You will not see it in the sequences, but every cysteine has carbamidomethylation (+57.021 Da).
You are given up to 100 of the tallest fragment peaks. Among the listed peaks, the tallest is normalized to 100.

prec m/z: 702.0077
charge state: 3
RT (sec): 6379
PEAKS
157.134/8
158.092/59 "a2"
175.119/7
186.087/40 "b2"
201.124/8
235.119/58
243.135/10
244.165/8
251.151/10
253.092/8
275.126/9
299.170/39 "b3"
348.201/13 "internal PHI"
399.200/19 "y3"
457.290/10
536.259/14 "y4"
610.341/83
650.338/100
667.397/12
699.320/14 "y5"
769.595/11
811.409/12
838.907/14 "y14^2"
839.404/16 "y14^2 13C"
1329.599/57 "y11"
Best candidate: NALEPHISAETLEYHHDK [good]
Elemental formula: C92H138N26O31; Calculated mass: 2103.0021 Da; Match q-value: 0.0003; Protein match: Superoxide dismutase [Fe] (sodB, P53641); Protein's organism: Pseudomonas aeruginosa; Neutral mass: 2103.001 Da; Stretches of unproven order: N1-A2, P5-I7, S8-E13, H16-K18

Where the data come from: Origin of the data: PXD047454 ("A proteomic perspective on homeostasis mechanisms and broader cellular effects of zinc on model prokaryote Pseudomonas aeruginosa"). The sample was sourced from Pseudomonas aeruginosa PAO1. Conditions of this sample: material: cells; medium: M9 minimal medium; time: 16 h (mid-log phase). Digestion protease: trypsin. Instrument: Q Exactive.